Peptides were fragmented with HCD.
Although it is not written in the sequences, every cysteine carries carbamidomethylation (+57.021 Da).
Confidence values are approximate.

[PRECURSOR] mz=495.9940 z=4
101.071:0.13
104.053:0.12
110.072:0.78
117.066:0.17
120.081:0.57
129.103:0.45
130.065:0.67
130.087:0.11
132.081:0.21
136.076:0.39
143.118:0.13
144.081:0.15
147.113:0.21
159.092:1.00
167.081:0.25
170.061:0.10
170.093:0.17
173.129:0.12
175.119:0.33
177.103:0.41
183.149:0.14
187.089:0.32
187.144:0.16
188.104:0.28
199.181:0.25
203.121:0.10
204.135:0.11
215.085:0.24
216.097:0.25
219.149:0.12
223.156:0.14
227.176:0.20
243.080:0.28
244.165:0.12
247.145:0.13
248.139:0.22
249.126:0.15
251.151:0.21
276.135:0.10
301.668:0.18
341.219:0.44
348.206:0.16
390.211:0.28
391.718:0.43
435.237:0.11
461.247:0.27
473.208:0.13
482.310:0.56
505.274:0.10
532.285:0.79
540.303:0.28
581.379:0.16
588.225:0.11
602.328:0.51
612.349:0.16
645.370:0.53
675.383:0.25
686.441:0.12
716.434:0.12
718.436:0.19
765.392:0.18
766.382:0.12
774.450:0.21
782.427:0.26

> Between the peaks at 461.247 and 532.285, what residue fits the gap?
Observed 71.038, residue mass 71.037, matched to alanine (A).

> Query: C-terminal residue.
It is arginine (R).

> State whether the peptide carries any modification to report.
None.

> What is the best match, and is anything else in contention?
NDKDDAGWSPLHIAASAGR
Confidence in the match: 99%

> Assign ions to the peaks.
175.119 y1+
390.211 y4+
461.247 y5+
532.285 y6+
645.370 y7+
782.427 y8+
391.718 y8++
540.303 y11++
588.225 b5+
216.097 int SAG
348.206 int PLH
435.237 int SPLH
110.072 immonium H
159.092 immonium W

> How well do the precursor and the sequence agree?
The error is +1.0 ppm relative to the theoretical m/z of 495.9935.

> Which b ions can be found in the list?
b5.

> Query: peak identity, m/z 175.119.
Ion y1+ is the peak at m/z 175.119: the last residue (R), charge 1+.

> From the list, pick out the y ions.
y1, y4, y5, y6, y7, y8 and y11.